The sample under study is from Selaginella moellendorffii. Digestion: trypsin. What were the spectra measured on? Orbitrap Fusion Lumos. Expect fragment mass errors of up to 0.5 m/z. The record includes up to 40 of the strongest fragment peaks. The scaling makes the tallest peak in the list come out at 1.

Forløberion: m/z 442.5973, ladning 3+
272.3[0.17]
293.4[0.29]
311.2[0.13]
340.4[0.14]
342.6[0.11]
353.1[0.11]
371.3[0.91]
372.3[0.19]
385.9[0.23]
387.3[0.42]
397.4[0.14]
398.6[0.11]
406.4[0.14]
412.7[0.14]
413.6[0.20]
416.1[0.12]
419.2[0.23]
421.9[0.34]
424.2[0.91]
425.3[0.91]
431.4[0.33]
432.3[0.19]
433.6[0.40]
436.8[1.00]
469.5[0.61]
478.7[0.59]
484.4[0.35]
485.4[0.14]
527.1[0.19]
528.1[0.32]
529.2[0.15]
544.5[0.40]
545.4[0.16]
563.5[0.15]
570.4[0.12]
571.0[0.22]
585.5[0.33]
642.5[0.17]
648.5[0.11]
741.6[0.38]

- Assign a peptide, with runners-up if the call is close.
  DADKLVVTLVPR, probability 99%

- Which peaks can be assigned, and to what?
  [(272.3, "y2"), (293.4, "y5^2"), (342.6, "y9^3 or y6^2"), (371.3, "y3"), (372.3, "y3 M+1"), (421.9, "b8^2"), (436.8, "p-H2O^3"), (478.7, "b9^2"), (484.4, "y4"), (485.4, "y4 M+1"), (528.1, "b10^2"), (570.4, "y10^2"), (585.5, "y5"), (642.5, "b6"), (741.6, "b7")]

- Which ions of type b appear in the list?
  b6, b7, b8, b9 and b10.

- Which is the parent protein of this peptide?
  Tyrosinase copper-binding domain-containing protein (SELMODRAFT_116300, D8SFY9), residues 567 to 578; the same sequence is also encoded elsewhere (other genes: 5).

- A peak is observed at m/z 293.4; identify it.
  For m/z 293.4, the assignment is y5^2: the last 5 residues (TLVPR), charge 2+.

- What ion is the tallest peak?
  m/z 436.8, ion p-H2O^3, the whole peptide after loss of water.